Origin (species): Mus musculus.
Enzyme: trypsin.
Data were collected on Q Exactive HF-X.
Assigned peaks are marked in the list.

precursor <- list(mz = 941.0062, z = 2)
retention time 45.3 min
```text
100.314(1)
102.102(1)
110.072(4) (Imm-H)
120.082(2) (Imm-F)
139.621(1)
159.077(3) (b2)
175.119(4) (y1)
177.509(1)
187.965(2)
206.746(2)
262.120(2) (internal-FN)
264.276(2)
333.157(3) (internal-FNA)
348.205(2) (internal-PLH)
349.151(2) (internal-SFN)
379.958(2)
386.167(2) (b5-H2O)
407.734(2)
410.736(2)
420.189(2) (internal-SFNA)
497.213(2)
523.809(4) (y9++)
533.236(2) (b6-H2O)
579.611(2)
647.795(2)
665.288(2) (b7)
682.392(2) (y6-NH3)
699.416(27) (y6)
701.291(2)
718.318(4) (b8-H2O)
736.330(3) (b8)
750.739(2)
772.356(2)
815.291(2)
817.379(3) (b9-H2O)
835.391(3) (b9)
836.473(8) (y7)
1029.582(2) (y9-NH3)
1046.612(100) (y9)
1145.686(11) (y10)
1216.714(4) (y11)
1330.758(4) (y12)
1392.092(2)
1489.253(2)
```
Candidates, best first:
1. ASGTSFNAVPLHPNTVLR (fairly confident, 90%)
Modifications: none; Molecular formula: C83H133N25O25; Calculated monoisotopic mass: 1879.9904 Da; Precursor error: +3.9 ppm; Backbone bonds with an ion: 8 of 17; Taxon: Mus musculus; Order not shown by the fragments: A1-S2, G3-F6, P10-L11, P13-L17